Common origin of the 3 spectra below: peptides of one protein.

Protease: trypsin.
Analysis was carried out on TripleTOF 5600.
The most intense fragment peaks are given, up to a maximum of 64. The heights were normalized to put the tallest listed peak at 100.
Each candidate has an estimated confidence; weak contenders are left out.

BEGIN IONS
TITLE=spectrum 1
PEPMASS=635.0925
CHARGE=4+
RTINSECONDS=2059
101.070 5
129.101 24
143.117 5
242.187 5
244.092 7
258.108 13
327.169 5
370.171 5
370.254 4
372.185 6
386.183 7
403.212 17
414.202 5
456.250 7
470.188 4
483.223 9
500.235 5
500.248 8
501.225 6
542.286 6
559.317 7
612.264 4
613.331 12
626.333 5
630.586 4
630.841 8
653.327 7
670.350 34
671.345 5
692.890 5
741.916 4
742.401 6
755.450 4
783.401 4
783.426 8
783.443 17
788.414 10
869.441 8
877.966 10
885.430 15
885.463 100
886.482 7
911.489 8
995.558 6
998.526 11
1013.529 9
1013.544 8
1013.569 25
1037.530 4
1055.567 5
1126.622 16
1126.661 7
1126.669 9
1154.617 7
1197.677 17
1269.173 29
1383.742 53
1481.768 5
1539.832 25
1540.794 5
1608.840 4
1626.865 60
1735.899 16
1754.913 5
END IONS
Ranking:
1. GLKAGDQIQSGVDAAIKPGNTLPMR [firm, 99%]
Explained peaks: 101.070 immonium Q | 143.117 a2 | 242.187 internal-LK | 244.092 internal-DQ | 258.108 internal-DAA | 327.169 b7-NH3^2 | 370.171 internal-PGNT | 372.185 internal-KAGD | 386.183 y3-NH3 | 403.212 y3 | 456.250 b9^2 | 542.286 b6 | 630.586 precursor-H2O^4 | 630.841 precursor-NH3^4 | 653.327 b7-NH3 | 670.350 b7 | 741.916 y14^2 | 783.443 b8 | 788.414 y7 | 869.441 y17-NH3^2 | 877.966 y17^2 | 885.463 y8 | 911.489 b9 | 995.558 y9-H2O | 998.526 b10 | 1013.544 y9 | 1037.530 b11-H2O | 1126.622 a12 | 1154.617 b12 | 1197.677 y11 | 1269.173 precursor^2 | 1383.742 y13 | 1539.832 y15 | 1608.840 y16-H2O | 1626.865 y16 | 1754.913 y17

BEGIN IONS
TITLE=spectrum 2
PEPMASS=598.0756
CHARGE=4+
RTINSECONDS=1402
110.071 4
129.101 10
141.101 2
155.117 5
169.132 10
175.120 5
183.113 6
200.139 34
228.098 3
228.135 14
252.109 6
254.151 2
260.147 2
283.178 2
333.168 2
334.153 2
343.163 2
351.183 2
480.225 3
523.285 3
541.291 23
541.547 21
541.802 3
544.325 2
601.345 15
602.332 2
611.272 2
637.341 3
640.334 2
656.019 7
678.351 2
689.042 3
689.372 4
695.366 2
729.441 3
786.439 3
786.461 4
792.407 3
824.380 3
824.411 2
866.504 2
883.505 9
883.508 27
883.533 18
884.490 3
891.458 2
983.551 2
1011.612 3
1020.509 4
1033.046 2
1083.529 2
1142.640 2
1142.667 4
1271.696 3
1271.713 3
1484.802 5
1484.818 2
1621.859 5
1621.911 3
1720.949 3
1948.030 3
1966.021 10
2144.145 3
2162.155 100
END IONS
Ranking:
1. NIPVGSTVHNVEMKPGKGGQLAR [firm, 99%]
Explained peaks: 110.071 immonium H | 175.120 y1 | 200.139 a2 | 228.135 b2 | 252.109 internal-HN | 254.151 internal-PVG | 283.178 internal-KPG | 343.163 internal-NVE | 480.225 internal-HNVE | 541.291 y15^3 | 544.325 y5 | 601.345 y6 | 656.019 y19^3 | 689.042 y20^3 | 689.372 y20^3+i | 729.441 y7 | 786.461 y8 | 883.508 y9 | 1011.612 y10 | 1033.046 y20^2 | 1142.640 y11 | 1271.696 y12 | 1484.802 y14 | 1621.859 y15 | 1720.949 y16 | 1948.030 y19-H2O | 1966.021 y19 | 2144.145 b21 | 2162.155 y21

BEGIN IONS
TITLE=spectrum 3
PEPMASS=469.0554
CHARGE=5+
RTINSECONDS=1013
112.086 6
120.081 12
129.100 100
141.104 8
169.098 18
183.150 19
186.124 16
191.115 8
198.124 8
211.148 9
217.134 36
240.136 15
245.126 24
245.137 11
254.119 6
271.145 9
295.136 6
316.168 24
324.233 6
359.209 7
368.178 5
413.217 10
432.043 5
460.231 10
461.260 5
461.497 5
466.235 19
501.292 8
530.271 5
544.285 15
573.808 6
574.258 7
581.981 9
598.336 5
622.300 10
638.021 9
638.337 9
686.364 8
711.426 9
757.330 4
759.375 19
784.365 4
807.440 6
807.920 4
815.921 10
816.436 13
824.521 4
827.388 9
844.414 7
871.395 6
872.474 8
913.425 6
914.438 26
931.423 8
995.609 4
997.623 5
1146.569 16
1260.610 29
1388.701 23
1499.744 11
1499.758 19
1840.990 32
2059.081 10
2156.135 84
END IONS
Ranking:
1. GKPFAPLLEKNSKSGGRNNNGR [firm, 99%]
Explained peaks: 112.086 immonium R-NH3 | 120.081 immonium F | 169.098 b2-NH3 | 186.124 b2 | 217.134 internal-PF-CO | 245.126 internal-PF | 316.168 internal-PFA | 413.217 b4-NH3 | 460.231 y4 | 466.235 y9^2 | 530.271 y10^2 | 544.285 y15^3 | 581.981 y16^3 | 598.336 b6 | 622.300 y12-NH3^2 | 638.021 y18^3 | 711.426 b7 | 759.375 y14^2 | 815.921 y15^2 | 827.388 y8-NH3 | 844.414 y8 | 872.474 y16^2 | 913.425 y9-H2O | 1146.569 y11 | 1260.610 y12 | 1388.701 y13 | 1499.744 y14-H2O | 1840.990 y17 | 2059.081 y19 | 2156.135 y20

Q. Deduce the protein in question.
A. Large ribosomal subunit protein uL2 (rplB, P60424, Escherichia coli).

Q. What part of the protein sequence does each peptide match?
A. GKPFAPLLEKNSKSGGRNNNGR (27-48), GLKAGDQIQSGVDAAIKPGNTLPMR (109-133), NIPVGSTVHNVEMKPGKGGQLAR (134-156).

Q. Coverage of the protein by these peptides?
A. Covered residues: 70/273 (26%).